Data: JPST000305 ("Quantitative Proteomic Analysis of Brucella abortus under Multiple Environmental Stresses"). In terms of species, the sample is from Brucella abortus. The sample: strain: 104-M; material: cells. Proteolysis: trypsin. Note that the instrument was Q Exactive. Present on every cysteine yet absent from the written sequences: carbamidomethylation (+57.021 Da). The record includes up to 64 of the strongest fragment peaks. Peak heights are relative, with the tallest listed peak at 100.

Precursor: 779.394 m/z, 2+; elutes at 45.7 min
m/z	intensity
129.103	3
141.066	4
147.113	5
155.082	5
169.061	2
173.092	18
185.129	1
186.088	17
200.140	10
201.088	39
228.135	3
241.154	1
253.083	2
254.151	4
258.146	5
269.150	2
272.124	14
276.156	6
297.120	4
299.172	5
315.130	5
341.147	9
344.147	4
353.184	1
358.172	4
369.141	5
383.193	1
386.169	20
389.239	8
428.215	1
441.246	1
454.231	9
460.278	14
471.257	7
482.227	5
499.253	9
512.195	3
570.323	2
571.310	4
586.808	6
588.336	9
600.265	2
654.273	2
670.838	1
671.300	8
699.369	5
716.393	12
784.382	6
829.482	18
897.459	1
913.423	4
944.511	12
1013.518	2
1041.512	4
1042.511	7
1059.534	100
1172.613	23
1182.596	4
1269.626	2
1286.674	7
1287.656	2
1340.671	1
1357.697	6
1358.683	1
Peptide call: AEANIN[Deamidated]DIQQALEK 99%
Chemical formula: C65H108N18O26
Matched intensity: 84%
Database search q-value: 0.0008
Protein match: DUF883 domain-containing protein (BruAb1_1188, Q57CV8)
Species: Brucella abortus
Measured neutral mass: 1556.773 Da
Order not shown by the fragments: A1-E2
Labelled peaks: y1-H2O = 129.103, y1 = 147.113, a2 = 173.092, internal AL = 185.129, internal AN = 186.088, internal NI-CO = 200.140, b2 = 201.088, internal NI = 228.135, y2-H2O = 258.146, b3 = 272.124, y2 = 276.156, internal EAN-H2O = 297.120, internal ANI = 299.172, internal EAN = 315.130, internal IN[Deamidated]D = 344.147, a4 = 358.172, b4-NH3 = 369.141, b4 = 386.169, y3 = 389.239, internal EANI = 428.215, internal IQQA = 441.246, y4 = 460.278, a5 = 471.257, b5-NH3 = 482.227, b5 = 499.253, y5-H2O = 570.323, y5-NH3 = 571.310, y10(2+) = 586.808, y5 = 588.336, y12-NH3(2+) = 670.838, y6-NH3 = 699.369, y6 = 716.393, y7 = 829.482, y8 = 944.511, y9-NH3 = 1042.511, y9 = 1059.534, y10 = 1172.613, y11-NH3 = 1269.626, y11 = 1286.674, y12-NH3 = 1340.671, y12 = 1357.697